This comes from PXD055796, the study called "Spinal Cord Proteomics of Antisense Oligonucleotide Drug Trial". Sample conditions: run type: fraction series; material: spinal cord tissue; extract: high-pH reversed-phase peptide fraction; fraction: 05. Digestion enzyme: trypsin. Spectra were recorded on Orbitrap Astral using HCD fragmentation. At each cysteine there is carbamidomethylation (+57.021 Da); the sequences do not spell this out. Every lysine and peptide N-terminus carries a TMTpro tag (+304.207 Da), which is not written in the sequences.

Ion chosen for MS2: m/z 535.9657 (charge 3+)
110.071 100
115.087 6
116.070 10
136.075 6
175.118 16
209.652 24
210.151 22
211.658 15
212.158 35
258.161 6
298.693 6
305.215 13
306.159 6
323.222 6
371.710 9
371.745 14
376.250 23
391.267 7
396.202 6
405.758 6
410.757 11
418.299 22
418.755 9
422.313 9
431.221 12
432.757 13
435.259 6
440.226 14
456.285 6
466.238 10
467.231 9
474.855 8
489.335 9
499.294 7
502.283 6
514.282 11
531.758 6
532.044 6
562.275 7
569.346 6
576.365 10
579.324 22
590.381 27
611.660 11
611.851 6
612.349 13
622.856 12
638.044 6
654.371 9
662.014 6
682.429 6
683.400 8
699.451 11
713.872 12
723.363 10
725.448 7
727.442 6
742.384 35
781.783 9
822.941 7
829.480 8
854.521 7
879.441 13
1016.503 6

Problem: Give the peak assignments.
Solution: 110.071 = immonium H | 136.075 = immonium Y | 175.118 = y1 | 305.215 = cleaved tag | 418.299 = b1 | 432.757 = b5^2 | 440.226 = y6^2 | 466.238 = y3 | 489.335 = b2 | 514.282 = b6^2 | 579.324 = y4 | 590.381 = b3 | 727.442 = b4 | 742.384 = y5 | 879.441 = y6 | 1016.503 = y7

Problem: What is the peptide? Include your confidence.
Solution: LATHHYLYQR
Chance of being right: 99%